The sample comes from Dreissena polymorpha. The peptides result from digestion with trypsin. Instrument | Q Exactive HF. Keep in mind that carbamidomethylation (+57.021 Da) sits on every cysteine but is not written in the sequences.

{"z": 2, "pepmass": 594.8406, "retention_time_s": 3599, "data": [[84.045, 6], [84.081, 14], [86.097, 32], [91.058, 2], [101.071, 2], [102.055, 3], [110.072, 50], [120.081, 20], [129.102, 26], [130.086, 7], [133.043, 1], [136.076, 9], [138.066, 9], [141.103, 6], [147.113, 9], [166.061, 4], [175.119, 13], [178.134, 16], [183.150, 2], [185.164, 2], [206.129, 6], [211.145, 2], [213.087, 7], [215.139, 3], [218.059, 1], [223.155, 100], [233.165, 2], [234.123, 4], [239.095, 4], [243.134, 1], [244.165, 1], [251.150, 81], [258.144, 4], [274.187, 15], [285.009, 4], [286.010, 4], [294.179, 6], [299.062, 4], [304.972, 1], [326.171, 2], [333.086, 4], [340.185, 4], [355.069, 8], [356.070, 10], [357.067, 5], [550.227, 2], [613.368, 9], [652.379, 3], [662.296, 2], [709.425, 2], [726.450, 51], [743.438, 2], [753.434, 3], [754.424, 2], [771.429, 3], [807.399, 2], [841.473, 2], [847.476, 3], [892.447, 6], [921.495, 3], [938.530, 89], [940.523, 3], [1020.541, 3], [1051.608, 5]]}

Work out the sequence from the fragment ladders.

For the precursor at m/z 594.8406 in charge state 2+, the neutral mass is 1187.667 Da.

Take water plus a proton (19.018) as the start and read the y series from the C-terminus:
y1 175.119: +156.101 = R
y2 274.187: +99.068 = V
y ion 613.368: +339.181 = a gap, not read here
y ion 726.450: +113.082 = L/I
y ion 841.473: +115.023 = D
y ion 938.530: +97.057 = P
y ion 1051.608: +113.078 = L/I
Step from the last y ion to MH+: 137.07 = H

Combined: HLPDL<339.181>VR. These steps give only the mass of each gap. Any L could be I.

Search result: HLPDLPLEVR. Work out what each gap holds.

339.181 = PLE (calculated 339.179)
Total: 1187.666 Da calculated, 1187.667 Da from the precursor.

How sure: 99%
Annotated peaks: 175.119 is y_1+ | 274.187 is y_2+ | 613.368 is y_5+ | 726.450 is y_6+ | 841.473 is y_7+ | 938.530 is y_8+ | 1051.608 is y_9+ | 251.150 is b_2+ | 709.425 is y_6-NH3+ | 921.495 is y_8-NH3+ | 223.155 is a_2+ | 183.150 is int(LP-CO) | 211.145 is int(LP) | 213.087 is int(PD) | 215.139 is int(LE-CO) | 243.134 is int(LE) | 326.171 is int(LPD) | 340.185 is int(PLE) | 84.045 is immonium E-H2O | 86.097 is immonium L/I | 102.055 is immonium E | 110.072 is immonium H